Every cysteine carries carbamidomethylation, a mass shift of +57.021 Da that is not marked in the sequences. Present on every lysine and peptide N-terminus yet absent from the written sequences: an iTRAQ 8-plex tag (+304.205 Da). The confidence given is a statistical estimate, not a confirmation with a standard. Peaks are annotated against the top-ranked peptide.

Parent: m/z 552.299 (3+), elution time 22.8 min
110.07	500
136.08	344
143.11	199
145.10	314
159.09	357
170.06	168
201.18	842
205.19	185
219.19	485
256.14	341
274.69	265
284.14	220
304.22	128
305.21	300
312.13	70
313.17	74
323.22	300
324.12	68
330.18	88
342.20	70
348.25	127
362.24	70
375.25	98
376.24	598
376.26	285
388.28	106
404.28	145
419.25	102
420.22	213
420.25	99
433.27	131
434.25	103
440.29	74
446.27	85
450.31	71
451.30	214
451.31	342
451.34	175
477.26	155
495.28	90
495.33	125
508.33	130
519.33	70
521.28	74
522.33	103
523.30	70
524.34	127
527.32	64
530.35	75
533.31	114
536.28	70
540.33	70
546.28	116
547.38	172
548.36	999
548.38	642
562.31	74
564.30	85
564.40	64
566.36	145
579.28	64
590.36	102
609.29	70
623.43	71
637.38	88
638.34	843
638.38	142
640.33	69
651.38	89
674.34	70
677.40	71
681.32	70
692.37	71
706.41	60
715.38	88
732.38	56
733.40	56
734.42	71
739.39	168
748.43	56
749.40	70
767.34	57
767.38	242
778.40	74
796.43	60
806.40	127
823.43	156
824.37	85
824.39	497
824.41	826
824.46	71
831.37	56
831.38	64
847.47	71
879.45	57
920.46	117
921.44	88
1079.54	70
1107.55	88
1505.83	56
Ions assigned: [(451.31, "y1 +K"), (548.38, "y2 +P"), (274.69, "y2(2+)"), (734.42, "y3 +W"), (640.33, "y8(2+)"), (376.24, "b1 +A"), (523.30, "b2 +F"), (638.34, "b3 +D"), (767.38, "b4 +E"), (824.41, "b5 +G"), (921.44, "b6 +P"), (1107.55, "b7 +W"), (530.35, "y2-H2O"), (749.40, "b4-H2O"), (806.40, "b5-H2O"), (348.25, "a1"), (495.33, "a2"), (739.39, "a4"), (1079.54, "a7"), (546.28, "p-H2O(3+)"), (159.09, "immonium W"), (305.21, "cleaved tag")]
First choice: AFDEGPWPK, probability 0.99
Modified residues: only the fixed ones | Formula: C64[13C]14H115N17[15N]2O20 | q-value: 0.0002 | Order not shown by the fragments: none

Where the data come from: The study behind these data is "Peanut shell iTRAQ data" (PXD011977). The sample was prepared from Arachis hypogaea. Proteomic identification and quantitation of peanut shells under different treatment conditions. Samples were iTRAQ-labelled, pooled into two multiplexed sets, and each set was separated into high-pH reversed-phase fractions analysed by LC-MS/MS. Proteins were subjected to digestion with trypsin. What were the spectra measured on? TripleTOF 5600.